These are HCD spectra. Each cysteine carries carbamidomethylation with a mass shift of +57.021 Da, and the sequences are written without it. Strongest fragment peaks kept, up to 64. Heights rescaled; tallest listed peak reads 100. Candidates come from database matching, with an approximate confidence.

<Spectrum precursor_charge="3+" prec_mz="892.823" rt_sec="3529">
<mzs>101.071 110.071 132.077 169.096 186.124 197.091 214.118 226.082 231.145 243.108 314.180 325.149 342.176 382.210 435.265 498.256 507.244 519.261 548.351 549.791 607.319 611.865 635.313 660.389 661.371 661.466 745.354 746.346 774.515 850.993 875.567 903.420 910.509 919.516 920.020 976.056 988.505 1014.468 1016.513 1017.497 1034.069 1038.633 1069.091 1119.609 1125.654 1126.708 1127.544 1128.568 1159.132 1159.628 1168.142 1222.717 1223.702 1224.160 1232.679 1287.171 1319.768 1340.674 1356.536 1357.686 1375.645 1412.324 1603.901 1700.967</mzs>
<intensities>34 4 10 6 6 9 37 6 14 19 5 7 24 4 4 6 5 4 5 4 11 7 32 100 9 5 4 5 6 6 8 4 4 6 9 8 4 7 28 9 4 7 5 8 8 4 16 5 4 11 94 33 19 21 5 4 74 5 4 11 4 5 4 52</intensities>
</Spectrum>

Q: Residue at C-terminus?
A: Arginine [R].

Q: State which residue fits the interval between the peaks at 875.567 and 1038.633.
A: Between the peaks lies a gap of 163.066, matching tyrosine (Y), for which the residue mass is 163.063.

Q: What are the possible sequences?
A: VNQPTADLHPNGLPPSYTIILLFR
How sure: confident, 99%

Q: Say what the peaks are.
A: y3 (435.265) | y4 (548.351) | y6 (774.515) | y7 (875.567) | y8 (1038.633) | y9 (1125.654) | y10 (1222.717) | y10++ (611.865) | y11 (1319.768) | y11++ (660.389) | y14 (1603.901) | y15 (1700.967) | y15++ (850.993) | y16++ (919.516) | y17++ (976.056) | y19++ (1069.091) | y20++ (1119.609) | y21++ (1168.142) | b2 (214.118) | b3 (342.176) | b13 (1357.686) | y16-H2O++ (910.509) | y21-H2O++ (1159.132) | y21-NH3++ (1159.628) | b2-NH3 (197.091) | b3-NH3 (325.149) | a2 (186.124) | a3 (314.180) | internal NQ (243.108) | internal PNGL (382.210) | internal PTADL (498.256) | internal PTADLH (635.313) | Q immonium (101.071) | H immonium (110.071) | y16++ M+1 (920.020)

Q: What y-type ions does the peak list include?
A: y3, y4, y6, y7, y8, y9, y10, y11, y14, y15, y16, y17, y19, y20 and y21.